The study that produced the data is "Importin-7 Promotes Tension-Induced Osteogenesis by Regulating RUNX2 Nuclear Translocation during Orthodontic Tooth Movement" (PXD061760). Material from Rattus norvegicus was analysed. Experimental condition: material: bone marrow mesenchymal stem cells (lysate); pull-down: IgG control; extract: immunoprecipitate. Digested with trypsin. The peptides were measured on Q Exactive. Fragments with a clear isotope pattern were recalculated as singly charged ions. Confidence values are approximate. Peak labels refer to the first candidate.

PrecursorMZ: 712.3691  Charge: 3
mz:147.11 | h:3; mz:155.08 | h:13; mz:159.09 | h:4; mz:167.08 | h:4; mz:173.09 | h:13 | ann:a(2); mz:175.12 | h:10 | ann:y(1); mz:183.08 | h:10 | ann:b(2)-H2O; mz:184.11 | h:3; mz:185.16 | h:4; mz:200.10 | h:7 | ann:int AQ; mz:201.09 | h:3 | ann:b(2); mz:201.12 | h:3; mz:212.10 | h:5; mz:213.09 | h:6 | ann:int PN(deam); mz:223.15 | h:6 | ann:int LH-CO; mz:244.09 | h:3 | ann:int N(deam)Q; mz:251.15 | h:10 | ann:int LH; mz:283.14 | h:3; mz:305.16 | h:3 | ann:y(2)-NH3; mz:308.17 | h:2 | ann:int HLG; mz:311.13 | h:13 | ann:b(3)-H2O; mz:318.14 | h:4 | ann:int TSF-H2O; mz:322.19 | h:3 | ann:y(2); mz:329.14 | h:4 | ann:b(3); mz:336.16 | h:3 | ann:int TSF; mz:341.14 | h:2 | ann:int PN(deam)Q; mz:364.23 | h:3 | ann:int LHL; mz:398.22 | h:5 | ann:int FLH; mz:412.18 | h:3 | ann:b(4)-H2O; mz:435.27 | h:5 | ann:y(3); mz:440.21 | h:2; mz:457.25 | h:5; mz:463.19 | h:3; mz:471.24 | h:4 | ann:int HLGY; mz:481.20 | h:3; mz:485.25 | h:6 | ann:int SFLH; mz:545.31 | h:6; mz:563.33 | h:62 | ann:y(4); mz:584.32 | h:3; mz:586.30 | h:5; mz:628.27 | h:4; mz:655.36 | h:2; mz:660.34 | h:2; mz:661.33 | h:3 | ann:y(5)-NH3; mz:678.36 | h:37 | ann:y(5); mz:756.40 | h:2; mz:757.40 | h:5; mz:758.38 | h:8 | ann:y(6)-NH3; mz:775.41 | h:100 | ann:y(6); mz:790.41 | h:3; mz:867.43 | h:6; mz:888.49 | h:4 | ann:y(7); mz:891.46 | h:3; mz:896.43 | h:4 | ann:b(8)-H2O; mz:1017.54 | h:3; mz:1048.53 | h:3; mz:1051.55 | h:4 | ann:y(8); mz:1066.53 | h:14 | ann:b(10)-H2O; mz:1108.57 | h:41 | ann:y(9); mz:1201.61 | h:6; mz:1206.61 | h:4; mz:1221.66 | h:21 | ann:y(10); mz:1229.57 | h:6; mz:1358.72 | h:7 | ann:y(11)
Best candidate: EAQTSFLHLGYLPN(deam)QLFR (98%)
Mods: deamidation on N14
Theoretical neutral mass: 2134.0847 Da
Precursor error: +0.3 ppm
Explained intensity: 78%
Backbone bonds with an ion: 13 of 17
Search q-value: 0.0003
Protein match: ATP-dependent RNA helicase DDX1 (Ddx1, Q641Y8)
Protein's organism: Rattus norvegicus
Measured neutral mass: 2134.085 Da